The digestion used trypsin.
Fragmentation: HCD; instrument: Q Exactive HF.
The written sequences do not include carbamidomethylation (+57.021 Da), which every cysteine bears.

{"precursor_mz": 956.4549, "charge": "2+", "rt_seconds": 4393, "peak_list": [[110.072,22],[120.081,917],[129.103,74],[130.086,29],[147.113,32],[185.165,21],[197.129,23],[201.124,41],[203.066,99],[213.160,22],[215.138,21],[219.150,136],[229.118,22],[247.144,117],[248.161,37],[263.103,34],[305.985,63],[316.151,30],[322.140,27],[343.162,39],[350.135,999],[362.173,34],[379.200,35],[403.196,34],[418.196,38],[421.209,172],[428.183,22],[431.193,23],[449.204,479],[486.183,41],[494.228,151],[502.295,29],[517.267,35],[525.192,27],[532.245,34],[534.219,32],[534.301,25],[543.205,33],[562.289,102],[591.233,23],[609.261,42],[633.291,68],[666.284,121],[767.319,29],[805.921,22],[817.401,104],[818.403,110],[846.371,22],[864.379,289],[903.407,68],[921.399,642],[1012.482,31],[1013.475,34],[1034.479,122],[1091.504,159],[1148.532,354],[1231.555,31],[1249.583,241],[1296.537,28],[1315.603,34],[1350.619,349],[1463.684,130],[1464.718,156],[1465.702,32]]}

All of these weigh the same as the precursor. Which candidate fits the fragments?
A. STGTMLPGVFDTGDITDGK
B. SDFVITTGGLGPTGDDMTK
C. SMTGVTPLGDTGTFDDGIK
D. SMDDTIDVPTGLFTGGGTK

B - SDFVITTGGLGPTGDDMTK. Matched b and y ions: 2 for A, 18 for B, 1 for C and 2 for D.

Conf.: confident
Ions assigned:
- y1 +K, 147.113
- y2 +T, 248.161
- y3 +M, 379.200
- y4 +D, 494.228
- y5 +D, 609.261
- y6 +G, 666.284
- y7 +T, 767.319
- y8 +P, 864.379
- y9 +G, 921.399
- y10 +L, 1034.479
- y11 +G, 1091.504
- y12 +G, 1148.532
- y13 +T, 1249.583
- y14 +T, 1350.619
- b2 +SD, 203.066
- b3 +F, 350.135
- b4 +V, 449.204
- b5 +I, 562.289
- y1-H2O, 129.103
- y1-NH3, 130.086
- y3-NH3, 362.173
- y8-H2O, 846.371
- y13-H2O, 1231.555
- b4-H2O, 431.193
- a3, 322.140
- a4, 421.209
- int(VI-CO), 185.165
- int(IT-H2O), 197.129
- int(VI), 213.160
- int(IT), 215.138
- int(FV-CO), 219.150
- int(FV), 247.144
- int(DF), 263.103
- int(PTGDD), 486.183
- immonium F, 120.081